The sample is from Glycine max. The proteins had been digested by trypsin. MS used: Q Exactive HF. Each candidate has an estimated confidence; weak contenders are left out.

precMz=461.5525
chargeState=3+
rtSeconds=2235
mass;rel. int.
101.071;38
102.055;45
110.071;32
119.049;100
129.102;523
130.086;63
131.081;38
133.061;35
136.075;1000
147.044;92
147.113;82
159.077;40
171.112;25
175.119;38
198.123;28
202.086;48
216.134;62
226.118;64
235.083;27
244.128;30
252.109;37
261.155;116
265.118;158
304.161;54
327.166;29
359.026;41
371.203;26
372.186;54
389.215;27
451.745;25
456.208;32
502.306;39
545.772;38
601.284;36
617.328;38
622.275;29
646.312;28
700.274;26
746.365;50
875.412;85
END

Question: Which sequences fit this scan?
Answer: YESKEEDLQNK
P(correct): 99%
Alternatives: -

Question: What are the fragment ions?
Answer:
136.075,immonium Y
129.102,y1-H2O+
265.118,a2+
261.155,y2+
875.412,y7+
147.113,y1+
130.086,y1-NH3+
216.134,internal SK
372.186,y3-NH3+
746.365,y6+
102.055,immonium E
617.328,y5+
101.071,immonium Q
131.081,y2++
545.772,y9++
601.284,y10-H2O++
244.128,y2-NH3+
198.123,internal SK-H2O
389.215,y3+
371.203,y3-H2O+

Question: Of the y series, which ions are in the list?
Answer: y1, y2, y3, y5, y6, y7 and y9.

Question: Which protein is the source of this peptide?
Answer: glutathione transferase (GST, C6ZQJ7), residues 30 to 40; the same sequence is also encoded elsewhere (other genes: 3).